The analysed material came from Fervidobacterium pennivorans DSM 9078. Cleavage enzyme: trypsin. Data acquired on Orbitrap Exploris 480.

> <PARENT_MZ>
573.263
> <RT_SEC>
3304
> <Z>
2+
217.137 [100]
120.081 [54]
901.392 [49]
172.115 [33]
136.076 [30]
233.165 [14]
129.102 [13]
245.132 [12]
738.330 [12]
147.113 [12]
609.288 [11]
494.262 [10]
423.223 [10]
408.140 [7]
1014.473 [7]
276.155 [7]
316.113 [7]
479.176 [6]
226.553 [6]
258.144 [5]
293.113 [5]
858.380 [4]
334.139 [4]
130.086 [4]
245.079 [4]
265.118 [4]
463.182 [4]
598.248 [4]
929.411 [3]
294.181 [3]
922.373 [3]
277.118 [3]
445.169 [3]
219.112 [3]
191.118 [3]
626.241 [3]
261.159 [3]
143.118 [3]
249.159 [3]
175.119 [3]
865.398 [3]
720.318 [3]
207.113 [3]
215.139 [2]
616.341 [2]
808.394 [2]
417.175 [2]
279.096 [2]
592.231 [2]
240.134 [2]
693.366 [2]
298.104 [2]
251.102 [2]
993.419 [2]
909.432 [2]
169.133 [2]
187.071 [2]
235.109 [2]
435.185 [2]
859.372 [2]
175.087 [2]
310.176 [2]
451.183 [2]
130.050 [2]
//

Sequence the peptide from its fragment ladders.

Neutral precursor mass: 1144.511 Da, from m/z 573.263 at charge 2+.

y series from the C-terminal end, starting value H2O + H+ (19.018):
y1 147.113: +128.095 = K
y2 276.155: +129.042 = E
y3 423.223: +147.068 = F
y4 494.262: +71.039 = A
y5 609.288: +115.026 = D
y6 738.330: +129.042 = E
y7 901.392: +163.062 = Y
y8 1014.473: +113.081 = L/I
End of the y ladder to MH+: 131.05 = M

Peptide: MIYEDAFEK | calculated mass: 1144.511 Da. The steps do not tell L from I, so the letters chosen there are not shown by the ladders.

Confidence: 99%
Peak labels: 147.113 (y1); 276.155 (y2); 423.223 (y3); 494.262 (y4); 609.288 (y5); 738.330 (y6); 901.392 (y7); 1014.473 (y8); 245.132 (b2); 129.102 (y1-H2O); 130.086 (y1-NH3); 258.144 (y2-H2O); 720.318 (y6-H2O); 217.137 (a2); 187.071 (internal DA); 191.118 (internal AF-CO); 219.112 (internal AF); 245.079 (internal ED); 265.118 (internal YE-CO); 277.118 (internal FE); 293.113 (internal YE); 298.104 (internal EDA-H2O); 316.113 (internal EDA); 334.139 (internal DAF); 408.140 (internal YED); 463.182 (internal EDAF); 479.176 (internal YEDA); 120.081 (immonium F); 136.076 (immonium Y)